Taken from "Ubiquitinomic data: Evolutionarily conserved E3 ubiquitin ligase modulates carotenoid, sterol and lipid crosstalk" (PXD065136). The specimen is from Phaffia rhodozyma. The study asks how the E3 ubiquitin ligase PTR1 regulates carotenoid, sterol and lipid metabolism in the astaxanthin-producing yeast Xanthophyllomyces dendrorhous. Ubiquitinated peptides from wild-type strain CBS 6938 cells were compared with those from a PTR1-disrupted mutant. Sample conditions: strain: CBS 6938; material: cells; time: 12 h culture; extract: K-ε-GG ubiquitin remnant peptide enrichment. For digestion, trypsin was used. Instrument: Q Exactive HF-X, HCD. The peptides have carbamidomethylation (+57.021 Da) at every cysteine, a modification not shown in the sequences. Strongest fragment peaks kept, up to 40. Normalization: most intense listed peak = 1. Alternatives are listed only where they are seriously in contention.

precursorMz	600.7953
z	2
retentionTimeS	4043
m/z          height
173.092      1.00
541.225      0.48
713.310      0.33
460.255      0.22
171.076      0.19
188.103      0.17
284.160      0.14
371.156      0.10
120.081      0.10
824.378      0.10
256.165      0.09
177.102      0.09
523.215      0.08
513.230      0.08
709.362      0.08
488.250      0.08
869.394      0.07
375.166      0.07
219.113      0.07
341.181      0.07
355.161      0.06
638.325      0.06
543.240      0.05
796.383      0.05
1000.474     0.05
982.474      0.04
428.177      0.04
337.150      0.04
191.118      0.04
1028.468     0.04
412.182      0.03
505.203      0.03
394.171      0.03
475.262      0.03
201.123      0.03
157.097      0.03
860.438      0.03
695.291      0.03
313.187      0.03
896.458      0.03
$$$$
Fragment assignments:
immonium F 120.081
a2 191.118
b2 219.113
y5 475.262
y6 638.325
y7 709.362
y8 869.394
y9 982.474
Possible identities:
- FALCAYSGVGR (0.90)
PTMs: only the fixed ones
Formula: C53H81N15O15S
Precursor error: +0.3 ppm
Cleavages seen: 5 of 10
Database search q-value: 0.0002
Source protein: Valine--tRNA ligase, mitochondrial (A0A0F7SVW6)
Position in protein: 741-751
Measured neutral mass: 1199.576 Da